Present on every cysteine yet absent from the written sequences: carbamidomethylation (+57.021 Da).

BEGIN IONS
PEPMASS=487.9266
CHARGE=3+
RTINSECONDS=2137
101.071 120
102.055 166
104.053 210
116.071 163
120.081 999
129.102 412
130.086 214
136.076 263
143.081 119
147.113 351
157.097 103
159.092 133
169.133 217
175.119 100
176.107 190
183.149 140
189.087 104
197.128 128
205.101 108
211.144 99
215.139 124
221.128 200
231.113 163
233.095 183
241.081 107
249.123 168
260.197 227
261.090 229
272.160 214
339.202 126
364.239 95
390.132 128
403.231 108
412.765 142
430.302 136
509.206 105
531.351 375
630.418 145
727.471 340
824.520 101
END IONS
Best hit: FTMEEPPVTGLLK
Confidence: firm, 99%
Alternative assignments: n/a
Mass error: -0.4 ppm | Matched intensity: 74% | Cleavages seen: 9 of 12 | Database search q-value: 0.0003 | From protein: Methylmalonyl-CoA mutase domain-containing protein (HMPREF9453_01381, H1D193) | Order not shown by the fragments: F1-T2, M3-E4, G10-L11
Assignments:
102.06 immonium E
104.05 immonium M
120.08 immonium F
129.10 y(1)-H2O+
130.09 y(1)-NH3+
147.11 y(1)+
169.13 int. PV-CO
197.13 int. PV
205.10 int. TM-CO
221.13 a(2)+
231.11 b(2)-H2O+
233.10 int. TM
249.12 b(2)+
260.20 y(2)+
261.09 int. ME
272.16 int. TGL
364.24 y(7)++
390.13 int. MEE
412.77 y(8)++
430.30 y(4)+
509.21 b(4)+
531.35 y(5)+
630.42 y(6)+
727.47 y(7)+
824.52 y(8)+

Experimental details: Proteolytic enzyme: trypsin. The mass spectrometer used was Q Exactive, with HCD as the fragmentation method.